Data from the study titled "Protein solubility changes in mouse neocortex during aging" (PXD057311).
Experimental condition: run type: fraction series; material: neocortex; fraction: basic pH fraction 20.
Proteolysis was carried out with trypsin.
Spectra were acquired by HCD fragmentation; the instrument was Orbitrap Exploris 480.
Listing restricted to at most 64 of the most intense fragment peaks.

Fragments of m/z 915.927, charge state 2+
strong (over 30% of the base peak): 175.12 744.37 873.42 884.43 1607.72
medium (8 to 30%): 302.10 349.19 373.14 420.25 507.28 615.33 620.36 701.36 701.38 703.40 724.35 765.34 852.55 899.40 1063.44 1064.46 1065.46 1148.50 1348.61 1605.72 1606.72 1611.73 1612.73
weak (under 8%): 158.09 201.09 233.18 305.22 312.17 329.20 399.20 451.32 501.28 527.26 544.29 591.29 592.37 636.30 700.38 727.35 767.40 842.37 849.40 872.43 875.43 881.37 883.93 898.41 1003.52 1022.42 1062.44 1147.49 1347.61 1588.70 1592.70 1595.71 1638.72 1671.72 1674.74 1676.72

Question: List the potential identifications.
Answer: [TMTpro]-DSLM[Oxidation]PSDEASESSR, probability 99%

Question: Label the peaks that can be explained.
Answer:
  158.09 y1-NH3
  175.12 y1
  305.22 tag ion
  349.19 y3
  420.25 b1
  507.28 b2
  592.37 a3
  620.36 b3
  636.30 y6
  703.40 b4-CH4SO
  765.34 y7
  767.40 b4
  883.93 precursor-CH4SO(2+)
  1064.46 y10
  1065.46 y10+i
  1147.49 y11-CH4SO
  1347.61 y13-CH4SO
  1638.72 b13-H2O

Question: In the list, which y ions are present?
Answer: y1, y3, y6, y7 and y10.

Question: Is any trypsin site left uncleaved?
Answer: The peptide contains none.